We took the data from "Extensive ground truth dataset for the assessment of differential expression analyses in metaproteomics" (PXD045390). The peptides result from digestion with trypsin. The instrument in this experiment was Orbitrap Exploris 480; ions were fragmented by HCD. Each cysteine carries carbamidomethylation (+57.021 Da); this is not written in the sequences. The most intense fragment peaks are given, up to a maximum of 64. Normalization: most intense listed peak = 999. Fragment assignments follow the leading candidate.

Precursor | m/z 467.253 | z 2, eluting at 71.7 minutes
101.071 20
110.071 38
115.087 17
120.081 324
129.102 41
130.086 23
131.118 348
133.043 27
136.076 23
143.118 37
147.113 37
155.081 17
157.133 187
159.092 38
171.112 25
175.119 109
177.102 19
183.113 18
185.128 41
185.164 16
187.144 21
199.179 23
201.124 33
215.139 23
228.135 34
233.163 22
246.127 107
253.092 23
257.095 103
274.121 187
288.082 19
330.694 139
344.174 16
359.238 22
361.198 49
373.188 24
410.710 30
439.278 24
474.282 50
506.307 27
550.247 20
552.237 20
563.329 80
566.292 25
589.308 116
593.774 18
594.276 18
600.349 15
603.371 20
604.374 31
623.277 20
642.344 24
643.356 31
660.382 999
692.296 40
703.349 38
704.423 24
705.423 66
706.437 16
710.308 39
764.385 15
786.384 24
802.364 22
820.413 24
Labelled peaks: 175.119 is y(1) +R; 359.238 is y(3) +AL; 506.307 is y(4) +F; 563.329 is y(5) +G; 660.382 is y(6) +P; 330.694 is y(6) 2+; 820.413 is y(7) +C; 410.710 is y(7) 2+; 274.121 is b(2) +LC; 643.356 is y(6)-NH3; 246.127 is a(2); 155.081 is internal PG; 373.188 is internal PGFA; 120.081 is F immonium; 133.043 is C(cam) immonium
Putative IDs: {"LCPGFALR": 0.99}
Theoretical neutral mass: 932.4902 Da
Matched intensity: 52%
Bond coverage: 6 of 7
Order not fixed by the main ion series: A6-L7
Probably co-isolated: AIDHDASVDLWR/3 at m/z 466.56, with 185.128 is b(2); 361.198 is y(2); 474.282 is y(3); 552.237 is b(5); 589.308 is y(4); 623.277 is b(6); 710.308 is b(7)